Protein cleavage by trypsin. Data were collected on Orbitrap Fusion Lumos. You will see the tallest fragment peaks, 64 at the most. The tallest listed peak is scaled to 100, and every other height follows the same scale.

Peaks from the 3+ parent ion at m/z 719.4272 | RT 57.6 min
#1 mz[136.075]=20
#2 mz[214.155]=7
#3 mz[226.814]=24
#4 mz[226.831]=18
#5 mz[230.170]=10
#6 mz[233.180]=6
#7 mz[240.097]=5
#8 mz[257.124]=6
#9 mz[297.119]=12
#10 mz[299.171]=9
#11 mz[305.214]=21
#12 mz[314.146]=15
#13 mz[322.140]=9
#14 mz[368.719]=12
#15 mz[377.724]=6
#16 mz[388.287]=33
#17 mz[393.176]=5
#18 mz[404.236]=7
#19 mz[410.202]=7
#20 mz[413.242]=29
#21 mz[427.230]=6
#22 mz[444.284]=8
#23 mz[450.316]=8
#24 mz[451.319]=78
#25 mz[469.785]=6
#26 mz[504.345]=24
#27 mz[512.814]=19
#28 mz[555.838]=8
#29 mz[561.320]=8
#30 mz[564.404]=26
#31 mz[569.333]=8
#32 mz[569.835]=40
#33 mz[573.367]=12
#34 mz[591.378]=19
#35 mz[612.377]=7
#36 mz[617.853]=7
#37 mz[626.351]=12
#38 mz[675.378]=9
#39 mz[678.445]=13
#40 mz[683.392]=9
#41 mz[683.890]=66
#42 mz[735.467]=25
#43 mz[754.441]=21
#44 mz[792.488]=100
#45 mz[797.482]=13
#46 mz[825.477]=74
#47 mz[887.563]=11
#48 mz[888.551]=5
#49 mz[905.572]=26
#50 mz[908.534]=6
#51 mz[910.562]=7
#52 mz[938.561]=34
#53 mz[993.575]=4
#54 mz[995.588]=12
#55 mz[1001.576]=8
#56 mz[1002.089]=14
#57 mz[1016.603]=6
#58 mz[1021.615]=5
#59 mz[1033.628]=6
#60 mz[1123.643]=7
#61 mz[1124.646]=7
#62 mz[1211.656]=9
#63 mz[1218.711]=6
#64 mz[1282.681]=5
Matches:
1) K[+304.2071]ASYAIGQQIGGNLK[+304.2071], 95%
Modified residues: a TMTpro tag on K1 and a TMTpro tag on K15
Theoretical neutral mass: 2155.2610 Da
Mass error: -0.6 ppm
Intensity explained: 64%
Protein match: Peptidyl-prolyl cis-trans isomerase (fkpA, Q6MK44)
Residues: 32-46
Taxon: Bdellovibrio bacteriovorus
Order not shown by the fragments: K1-A2
Fragment ions:
#1 mz[136.075]=20 Y immonium
#2 mz[214.155]=7 ?
#3 mz[226.814]=24 ?
#4 mz[226.831]=18 ?
#5 mz[230.170]=10 ?
#6 mz[233.180]=6 ?
#7 mz[240.097]=5 ?
#8 mz[257.124]=6 int QQ
#9 mz[297.119]=12 ?
#10 mz[299.171]=9 int IGQ
#11 mz[305.214]=21 tag ion
#12 mz[314.146]=15 int GQQ
#13 mz[322.140]=9 int ASY
#14 mz[368.719]=12 b4-H2O^2+
#15 mz[377.724]=6 b4^2+
#16 mz[388.287]=33 ?
#17 mz[393.176]=5 int ASYA
#18 mz[404.236]=7 b5-H2O^2+
#19 mz[410.202]=7 ?
#20 mz[413.242]=29 b5^2+
#21 mz[427.230]=6 int IGQQ
#22 mz[444.284]=8 ?
#23 mz[450.316]=8 ?
#24 mz[451.319]=78 y1
#25 mz[469.785]=6 b6^2+
#26 mz[504.345]=24 b2
#27 mz[512.814]=19 ?
#28 mz[555.838]=8 ?
#29 mz[561.320]=8 ?
#30 mz[564.404]=26 y2
#31 mz[569.333]=8 ?
#32 mz[569.835]=40 ?
#33 mz[573.367]=12 b3-H2O
#34 mz[591.378]=19 b3
#35 mz[612.377]=7 ?
#36 mz[617.853]=7 ?
#37 mz[626.351]=12 b9^2+
#38 mz[675.378]=9 ?
#39 mz[678.445]=13 y3
#40 mz[683.392]=9 ?
#41 mz[683.890]=66 ?
#42 mz[735.467]=25 y4
#43 mz[754.441]=21 b4
#44 mz[792.488]=100 y5
#45 mz[797.482]=13 a5
#46 mz[825.477]=74 b5
#47 mz[887.563]=11 ?
#48 mz[888.551]=5 y6-NH3
#49 mz[905.572]=26 y6
#50 mz[908.534]=6 ?
#51 mz[910.562]=7 a6
#52 mz[938.561]=34 b6
#53 mz[993.575]=4 ?
#54 mz[995.588]=12 b7
#55 mz[1001.576]=8 ?
#56 mz[1002.089]=14 ?
#57 mz[1016.603]=6 y7-NH3
#58 mz[1021.615]=5 ?
#59 mz[1033.628]=6 y7
#60 mz[1123.643]=7 b8
#61 mz[1124.646]=7 b8 isotope
#62 mz[1211.656]=9 ?
#63 mz[1218.711]=6 y9
#64 mz[1282.681]=5 ?